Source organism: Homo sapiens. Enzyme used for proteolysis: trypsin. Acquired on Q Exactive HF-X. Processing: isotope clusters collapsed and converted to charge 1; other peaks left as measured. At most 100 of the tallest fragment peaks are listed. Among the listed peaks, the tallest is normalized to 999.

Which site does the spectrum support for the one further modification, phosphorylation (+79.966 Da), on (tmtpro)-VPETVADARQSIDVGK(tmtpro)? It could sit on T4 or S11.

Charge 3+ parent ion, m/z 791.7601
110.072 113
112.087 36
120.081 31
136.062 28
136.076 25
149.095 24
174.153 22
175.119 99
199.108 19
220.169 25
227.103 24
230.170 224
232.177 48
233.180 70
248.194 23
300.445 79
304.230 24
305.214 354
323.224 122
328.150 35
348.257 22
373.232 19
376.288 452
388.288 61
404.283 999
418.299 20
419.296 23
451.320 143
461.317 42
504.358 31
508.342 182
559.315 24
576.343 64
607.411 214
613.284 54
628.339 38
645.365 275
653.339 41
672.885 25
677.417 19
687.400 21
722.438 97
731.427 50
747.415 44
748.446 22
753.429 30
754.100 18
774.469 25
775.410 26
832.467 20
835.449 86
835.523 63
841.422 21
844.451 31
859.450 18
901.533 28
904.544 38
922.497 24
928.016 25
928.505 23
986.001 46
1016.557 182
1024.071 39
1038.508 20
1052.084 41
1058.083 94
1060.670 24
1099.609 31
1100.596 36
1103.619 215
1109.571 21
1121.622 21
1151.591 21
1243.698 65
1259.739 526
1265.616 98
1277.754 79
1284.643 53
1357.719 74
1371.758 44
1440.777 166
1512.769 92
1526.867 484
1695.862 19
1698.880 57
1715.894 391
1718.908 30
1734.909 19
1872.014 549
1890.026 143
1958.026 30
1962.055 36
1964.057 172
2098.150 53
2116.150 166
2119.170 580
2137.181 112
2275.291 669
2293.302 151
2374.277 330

S11 carries the modification: (tmtpro)-VPETVADARQS(ph)IDVGK(tmtpro). S11, not T4, is consistent with b7 at 1016.557, b9 at 1243.698 and y9 at 1357.719.

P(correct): 99%
Fragment matches:
- immonium R-NH3, 112.087
- whole tag, 305.214
- int. PET, 328.150
- a1, 376.288
- b1, 404.283
- y1, 451.320
- y2, 508.342
- y3, 607.411
- int. PETVAD, 613.284
- y4, 722.438
- b4, 731.427
- y5, 835.523
- b6, 901.533
- y6-H3PO4, 904.544
- b7, 1016.557
- b9, 1243.698
- y9-H3PO4, 1259.739
- y9, 1357.719
- b10, 1371.758
- b11-H3PO4, 1440.777
- y15-H3PO4, 1872.014